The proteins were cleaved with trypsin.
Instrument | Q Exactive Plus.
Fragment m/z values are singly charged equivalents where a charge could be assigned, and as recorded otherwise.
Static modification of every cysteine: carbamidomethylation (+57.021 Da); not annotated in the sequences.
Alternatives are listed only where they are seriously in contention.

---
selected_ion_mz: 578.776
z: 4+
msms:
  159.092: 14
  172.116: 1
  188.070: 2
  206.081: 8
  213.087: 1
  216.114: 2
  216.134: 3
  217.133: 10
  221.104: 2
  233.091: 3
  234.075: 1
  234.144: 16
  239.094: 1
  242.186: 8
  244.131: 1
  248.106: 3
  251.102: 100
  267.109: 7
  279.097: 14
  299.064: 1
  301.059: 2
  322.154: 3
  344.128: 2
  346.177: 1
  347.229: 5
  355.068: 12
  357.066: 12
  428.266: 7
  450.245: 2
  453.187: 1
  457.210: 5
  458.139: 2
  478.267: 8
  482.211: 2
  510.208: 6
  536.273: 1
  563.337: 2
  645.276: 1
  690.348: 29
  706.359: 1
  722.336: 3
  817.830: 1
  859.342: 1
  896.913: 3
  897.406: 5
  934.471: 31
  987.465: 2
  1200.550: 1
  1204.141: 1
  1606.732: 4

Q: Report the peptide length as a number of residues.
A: Residues: 18.

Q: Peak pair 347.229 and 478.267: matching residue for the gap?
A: With a residue mass of 131.040, methionine (M) matches the gap of 131.038.

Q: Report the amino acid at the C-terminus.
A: K (lysine).

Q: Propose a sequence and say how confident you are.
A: DYIKWYGWEHPFPDMLSK
Reliability: 99%

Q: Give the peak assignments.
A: 234.144 y2, 347.229 y3, 478.267 y4, 690.348 y6, 934.471 y8, 536.273 y9(2+), 722.336 y12(2+), 1606.732 y13, 896.913 y14(2+), 279.097 b2, 706.359 b5, 216.134 y2-H2O, 251.102 a2, 213.087 internal PD, 242.186 internal IK, 267.109 internal EH, 344.128 internal PDM, 428.266 internal IKW, 453.187 internal WEH, 457.210 internal PFPD, 510.208 internal GWEH, 159.092 immonium W, 897.406 y14(2+) 13C

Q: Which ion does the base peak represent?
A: The m/z 251.102 peak is a2, meaning the first 2 residues (DY), charge 1+, minus CO.

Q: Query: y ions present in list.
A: y2, y3, y4, y6, y8, y9, y12, y13 and y14.